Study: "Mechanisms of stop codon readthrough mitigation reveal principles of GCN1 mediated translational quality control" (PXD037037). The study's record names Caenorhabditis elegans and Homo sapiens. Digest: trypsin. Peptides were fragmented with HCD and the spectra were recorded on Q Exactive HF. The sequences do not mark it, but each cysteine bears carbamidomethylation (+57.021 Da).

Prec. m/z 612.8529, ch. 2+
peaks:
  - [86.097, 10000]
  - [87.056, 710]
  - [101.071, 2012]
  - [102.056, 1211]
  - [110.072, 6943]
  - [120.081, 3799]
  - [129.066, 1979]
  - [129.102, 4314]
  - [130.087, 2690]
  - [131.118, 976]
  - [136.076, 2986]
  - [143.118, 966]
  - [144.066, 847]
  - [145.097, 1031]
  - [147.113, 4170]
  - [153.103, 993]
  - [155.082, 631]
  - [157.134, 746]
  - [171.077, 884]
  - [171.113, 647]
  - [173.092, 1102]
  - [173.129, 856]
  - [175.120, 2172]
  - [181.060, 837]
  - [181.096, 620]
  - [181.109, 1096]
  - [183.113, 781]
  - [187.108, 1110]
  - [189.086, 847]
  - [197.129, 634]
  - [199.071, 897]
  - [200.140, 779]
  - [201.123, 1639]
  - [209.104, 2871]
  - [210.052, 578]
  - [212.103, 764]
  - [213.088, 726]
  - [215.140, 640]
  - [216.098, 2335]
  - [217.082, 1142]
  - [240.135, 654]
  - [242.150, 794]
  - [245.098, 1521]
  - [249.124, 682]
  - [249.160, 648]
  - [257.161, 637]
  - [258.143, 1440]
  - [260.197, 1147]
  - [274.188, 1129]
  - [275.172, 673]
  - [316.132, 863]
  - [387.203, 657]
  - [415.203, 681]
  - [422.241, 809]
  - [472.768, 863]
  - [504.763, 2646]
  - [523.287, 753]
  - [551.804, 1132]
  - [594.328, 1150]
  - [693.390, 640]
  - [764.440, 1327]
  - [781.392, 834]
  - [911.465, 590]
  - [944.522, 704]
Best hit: HAVDLSQTILK
Confidence: 90%
PTMs: none; Explained intensity: 38%; Cleavages seen: 3 of 10; Protein's organism: Caenorhabditis elegans; Precursor neutral mass: 1223.691 Da
Peak labels: 86.097 (immonium L/I), 101.071 (immonium Q), 110.072 (immonium H), 129.102 (y1-18), 130.087 (y1-17), 147.113 (y1), 181.109 (a2), 209.104 (b2), 260.197 (y2)
Likely interfering peptide: TNPM(ox)AVATFQK/2 at m/z 612.31, with 216.098 (b2), 275.172 (y2), 422.241 (y3), 523.287 (y4), 594.328 (y5), 693.390 (y6), 911.465 (y8)